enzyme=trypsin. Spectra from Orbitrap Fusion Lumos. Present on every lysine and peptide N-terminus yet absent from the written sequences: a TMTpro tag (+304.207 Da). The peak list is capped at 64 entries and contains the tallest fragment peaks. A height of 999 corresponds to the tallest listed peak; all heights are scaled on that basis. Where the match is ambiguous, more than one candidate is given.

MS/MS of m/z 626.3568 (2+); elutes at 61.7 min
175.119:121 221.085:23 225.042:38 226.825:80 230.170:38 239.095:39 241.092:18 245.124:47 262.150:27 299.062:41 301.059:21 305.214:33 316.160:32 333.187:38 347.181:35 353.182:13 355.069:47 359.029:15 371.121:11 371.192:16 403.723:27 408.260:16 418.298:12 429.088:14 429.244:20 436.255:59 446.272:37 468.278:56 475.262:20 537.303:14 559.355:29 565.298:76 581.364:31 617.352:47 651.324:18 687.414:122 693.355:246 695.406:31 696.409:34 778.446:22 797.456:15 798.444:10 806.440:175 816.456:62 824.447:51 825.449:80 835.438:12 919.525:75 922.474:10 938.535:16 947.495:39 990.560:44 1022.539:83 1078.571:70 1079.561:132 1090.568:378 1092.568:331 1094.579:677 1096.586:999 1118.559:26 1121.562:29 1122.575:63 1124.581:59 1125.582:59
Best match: MEQILASR
Estimated confidence: secure
Chemical formula: C47[13C]7H95N13[15N]2O16S
Calculated monoisotopic mass: 1250.6977 Da
Bond coverage: 7 of 7
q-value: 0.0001
Observed mass: 1250.699 Da
Residues the ladder does not order: none
Fragment matches:
ion	m/z
y1	175.119
y2-17	245.124
y2	262.150
intact tag	305.214
y3-17	316.160
y3	333.187
internal EQI-18	353.182
internal EQI	371.192
a1	408.260
y4-17	429.244
b1	436.255
y4	446.272
a2	537.303
y5	559.355
b2	565.298
prec-18^2	617.352
y6	687.414
b3	693.355
a4	778.446
y7-18	798.444
b4	806.440
y7	816.456
b5	919.525
b6	990.560